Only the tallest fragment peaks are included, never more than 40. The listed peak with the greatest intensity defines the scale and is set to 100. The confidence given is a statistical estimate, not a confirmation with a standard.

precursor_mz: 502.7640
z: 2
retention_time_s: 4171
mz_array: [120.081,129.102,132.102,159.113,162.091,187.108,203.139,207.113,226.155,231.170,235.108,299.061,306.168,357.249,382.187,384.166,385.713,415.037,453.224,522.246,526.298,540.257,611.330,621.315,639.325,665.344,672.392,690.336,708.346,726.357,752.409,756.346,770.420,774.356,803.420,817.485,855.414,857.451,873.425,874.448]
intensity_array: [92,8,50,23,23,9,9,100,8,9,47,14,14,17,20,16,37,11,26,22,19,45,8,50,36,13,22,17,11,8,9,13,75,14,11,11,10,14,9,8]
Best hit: FSPFHASVL
Conf.: 99%
Mods: none
Elemental formula: C49H69N11O12
Theoretical neutral mass: 1003.5127 Da
Precursor error: +0.7 ppm
Matched intensity: 68%
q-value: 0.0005
Source protein: Peroxisomal targeting signal 2 receptor (PEX7, O00628)
Position in protein: 250-258
Taxon: Homo sapiens
Stretches of unproven order: P3-F4, H5-S7
Peak labels: 132.102 y1 | 231.170 y2 | 526.298 y5 | 770.420 y7 | 385.713 y7 2+ | 857.451 y8 | 235.108 b2 | 774.356 b7 | 873.425 b8 | 752.409 y7-H2O | 756.346 b7-H2O | 855.414 b8-H2O | 207.113 a2 | 159.113 int SV-CO | 187.108 int SV | 382.187 int PFH | 453.224 int PFHA | 540.257 int PFHAS | 639.325 int PFHASV | 120.081 immonium F

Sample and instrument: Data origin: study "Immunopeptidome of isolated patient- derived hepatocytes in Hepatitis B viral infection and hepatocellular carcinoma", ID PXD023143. organism=Homo sapiens. Was there a digestion step? No, the peptides were measured without protease treatment. The instrument was Orbitrap Fusion Lumos, and the fragmentation method was HCD.